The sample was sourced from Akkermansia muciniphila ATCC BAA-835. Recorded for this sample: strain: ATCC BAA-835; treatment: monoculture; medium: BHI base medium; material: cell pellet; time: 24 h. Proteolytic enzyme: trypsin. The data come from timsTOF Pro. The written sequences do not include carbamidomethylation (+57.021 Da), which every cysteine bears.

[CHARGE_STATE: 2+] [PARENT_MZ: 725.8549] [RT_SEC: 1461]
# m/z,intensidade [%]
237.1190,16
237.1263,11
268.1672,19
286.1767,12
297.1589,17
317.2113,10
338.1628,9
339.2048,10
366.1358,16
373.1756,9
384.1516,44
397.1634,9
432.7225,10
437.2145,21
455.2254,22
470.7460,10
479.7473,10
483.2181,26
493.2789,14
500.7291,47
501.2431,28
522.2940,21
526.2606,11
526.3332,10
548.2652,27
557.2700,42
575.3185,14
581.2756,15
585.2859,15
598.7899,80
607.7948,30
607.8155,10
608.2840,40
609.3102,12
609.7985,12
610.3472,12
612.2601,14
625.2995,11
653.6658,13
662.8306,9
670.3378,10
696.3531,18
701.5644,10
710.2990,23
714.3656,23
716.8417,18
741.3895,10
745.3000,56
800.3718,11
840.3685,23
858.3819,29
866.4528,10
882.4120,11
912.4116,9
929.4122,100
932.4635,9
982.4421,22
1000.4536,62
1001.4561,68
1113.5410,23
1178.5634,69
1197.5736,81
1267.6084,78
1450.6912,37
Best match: EQGSVEDIAALTAF
Est. probability: 0.90
Lower-ranked matches: nothing close
Elemental formula: C63H99N15O24 | Monoisotopic mass: 1449.6987 Da | Error: -2.4 ppm | Matched intensity: 47% | Bonds covered: 6 of 13 | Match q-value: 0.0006 | From protein: 3-oxoacyl-[acyl-carrier-protein] reductase (Amuc_0994, B2UQT7) | Residues: 213-226 | Organism: Akkermansia muciniphila | Peptide ends: one end was not made by the enzyme | Order taken from the database: E1-D7, A13-F14
Fragment assignments: 237.1263 = y2, 268.1672 = internal-ALT-H2O, 286.1767 = internal-ALT, 384.1516 = b4-H2O, 483.2181 = b5-H2O, 522.2940 = y5, 575.3185 = y6-H2O, 612.2601 = b6-H2O, 716.8417 = precursor-H2O++, 745.3000 = b7, 840.3685 = b8-H2O, 858.3819 = b8, 912.4116 = b9-NH3, 929.4122 = b9, 932.4635 = y9-H2O, 982.4421 = b10-H2O, 1000.4536 = b10, 1001.4561 = b10 iso1, 1113.5410 = b11, 1197.5736 = b12-NH3, 1267.6084 = b13-H2O